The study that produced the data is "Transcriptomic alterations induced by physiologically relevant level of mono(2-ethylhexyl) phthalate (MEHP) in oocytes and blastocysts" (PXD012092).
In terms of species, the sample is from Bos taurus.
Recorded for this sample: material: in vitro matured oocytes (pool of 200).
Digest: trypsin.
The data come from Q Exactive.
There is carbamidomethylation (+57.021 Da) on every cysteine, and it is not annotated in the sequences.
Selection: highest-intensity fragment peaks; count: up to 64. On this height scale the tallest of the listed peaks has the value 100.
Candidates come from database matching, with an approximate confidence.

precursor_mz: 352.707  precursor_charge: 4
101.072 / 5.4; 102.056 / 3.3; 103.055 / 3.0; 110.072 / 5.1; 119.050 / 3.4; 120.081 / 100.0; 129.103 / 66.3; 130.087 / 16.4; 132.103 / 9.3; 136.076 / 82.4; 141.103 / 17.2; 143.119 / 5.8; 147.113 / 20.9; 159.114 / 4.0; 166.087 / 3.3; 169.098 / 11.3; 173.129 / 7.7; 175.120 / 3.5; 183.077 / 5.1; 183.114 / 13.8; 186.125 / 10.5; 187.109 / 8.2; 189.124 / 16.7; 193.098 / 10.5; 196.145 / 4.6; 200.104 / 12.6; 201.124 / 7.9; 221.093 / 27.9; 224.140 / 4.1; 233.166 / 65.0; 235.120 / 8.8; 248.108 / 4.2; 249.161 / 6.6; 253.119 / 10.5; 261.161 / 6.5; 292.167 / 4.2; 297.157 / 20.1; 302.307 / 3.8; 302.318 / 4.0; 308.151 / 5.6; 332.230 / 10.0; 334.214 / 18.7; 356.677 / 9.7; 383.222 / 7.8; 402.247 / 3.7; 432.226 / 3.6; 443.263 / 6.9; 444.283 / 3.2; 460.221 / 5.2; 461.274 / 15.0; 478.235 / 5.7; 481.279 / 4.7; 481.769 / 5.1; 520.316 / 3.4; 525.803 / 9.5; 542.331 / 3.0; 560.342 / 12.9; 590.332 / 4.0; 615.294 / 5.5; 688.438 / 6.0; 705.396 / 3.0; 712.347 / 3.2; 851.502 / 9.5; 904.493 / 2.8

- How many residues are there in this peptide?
  Peptide length = 12 residues.

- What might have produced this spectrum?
  FIPAQYKVEGKK, probability 99%

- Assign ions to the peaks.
  y1	147.113
y3	332.230
y4	461.274
y5	560.342
y6	688.438
y7	851.502
y9^2+	525.803
y10^3+	383.222
b2	261.161
y1-18	129.103
y1-17	130.087
y4-18	443.263
y5-18	542.331
y8-18^2+	481.279
y8-17^2+	481.769
a2	233.166
int. PA-28	141.103
int. PA	169.098
int. GK	186.125
int. AQ	200.104
int. YK	292.167
int. PAQ	297.157
int. PAQY	460.221
immonium Q	101.072
immonium E	102.056
immonium F	120.081
immonium Y	136.076